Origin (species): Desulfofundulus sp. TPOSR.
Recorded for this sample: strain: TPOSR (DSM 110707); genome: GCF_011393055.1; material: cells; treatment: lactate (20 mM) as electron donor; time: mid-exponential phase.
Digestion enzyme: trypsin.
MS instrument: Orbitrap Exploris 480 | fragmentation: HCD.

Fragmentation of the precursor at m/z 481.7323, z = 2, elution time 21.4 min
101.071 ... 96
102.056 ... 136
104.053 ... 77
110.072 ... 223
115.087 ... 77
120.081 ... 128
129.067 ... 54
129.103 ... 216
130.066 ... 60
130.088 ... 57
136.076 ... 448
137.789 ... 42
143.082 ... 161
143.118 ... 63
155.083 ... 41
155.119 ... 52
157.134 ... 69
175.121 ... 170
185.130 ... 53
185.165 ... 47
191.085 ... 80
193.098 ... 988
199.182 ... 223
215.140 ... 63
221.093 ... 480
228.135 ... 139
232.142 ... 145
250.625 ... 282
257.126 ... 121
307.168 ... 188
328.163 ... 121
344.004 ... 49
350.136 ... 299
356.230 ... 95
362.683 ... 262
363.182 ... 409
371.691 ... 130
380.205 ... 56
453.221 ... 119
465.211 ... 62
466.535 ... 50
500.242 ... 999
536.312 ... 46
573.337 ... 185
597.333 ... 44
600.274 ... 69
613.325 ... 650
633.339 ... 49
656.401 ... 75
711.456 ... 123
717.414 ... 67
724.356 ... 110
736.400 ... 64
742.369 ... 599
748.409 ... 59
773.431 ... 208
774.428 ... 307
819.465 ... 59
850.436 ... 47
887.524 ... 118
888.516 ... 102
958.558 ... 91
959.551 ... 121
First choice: GYEIHMGR
Chance of being right: 0.99
Formula: C41H63N13O12S
Theoretical neutral mass: 961.4440 Da
Precursor error: +6.3 ppm
Explained intensity: 63%
Bonds covered: 7 of 7
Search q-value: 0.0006
Peptide ends: one end was not made by the enzyme
Stretches of unproven order: none
Ions assigned: y1 +R = 175.121, y2 +G = 232.142, y3 +M = 363.182, y4 +H = 500.242, y4++ = 250.625, y5 +I = 613.325, y5++ = 307.168, y6 +E = 742.369, y6++ = 371.691, y7++ +Y = 453.221, b2 +GY = 221.093, b3 +E = 350.136, b5 +IH = 600.274, y6-H2O = 724.356, y6-H2O++ = 362.683, a2 = 193.098, E immonium = 102.056, M immonium = 104.053, H immonium = 110.072, Y immonium = 136.076